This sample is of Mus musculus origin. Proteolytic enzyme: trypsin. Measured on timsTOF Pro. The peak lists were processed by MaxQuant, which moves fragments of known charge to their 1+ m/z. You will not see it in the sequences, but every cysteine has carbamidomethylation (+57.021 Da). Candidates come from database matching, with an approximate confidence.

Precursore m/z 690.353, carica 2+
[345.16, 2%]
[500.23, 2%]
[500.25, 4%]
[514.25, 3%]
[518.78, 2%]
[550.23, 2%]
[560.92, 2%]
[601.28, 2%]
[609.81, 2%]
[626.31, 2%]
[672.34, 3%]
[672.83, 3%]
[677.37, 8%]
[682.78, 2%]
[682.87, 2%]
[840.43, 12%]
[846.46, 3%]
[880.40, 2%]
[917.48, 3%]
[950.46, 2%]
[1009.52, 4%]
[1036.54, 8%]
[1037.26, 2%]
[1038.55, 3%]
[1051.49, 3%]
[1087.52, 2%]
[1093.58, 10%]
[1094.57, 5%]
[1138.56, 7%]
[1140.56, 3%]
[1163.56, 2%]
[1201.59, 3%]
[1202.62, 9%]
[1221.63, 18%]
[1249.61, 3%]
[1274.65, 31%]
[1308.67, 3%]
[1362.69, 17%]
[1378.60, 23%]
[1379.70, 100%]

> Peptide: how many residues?
A total of 12 residues.

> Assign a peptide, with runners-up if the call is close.
ASQGPVYK(hib)GVCK - 85%; alternatively ASQGPVYKGVCK(hib) - 5%

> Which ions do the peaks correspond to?
ion	m/z
parent	1379.70
y10	1221.63
y6	840.43
y9	1093.58
y8	1036.54
y5	677.37
b8	917.48
y11	1308.67
y8++	518.78

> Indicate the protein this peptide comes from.
Calcium-regulated heat stable protein 1 (Carhsp1, Q9CR86), residues 58 to 69.

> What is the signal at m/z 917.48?
m/z 917.48 corresponds to b8, i.e. the first 8 residues (ASQGPVYK), charge 1+.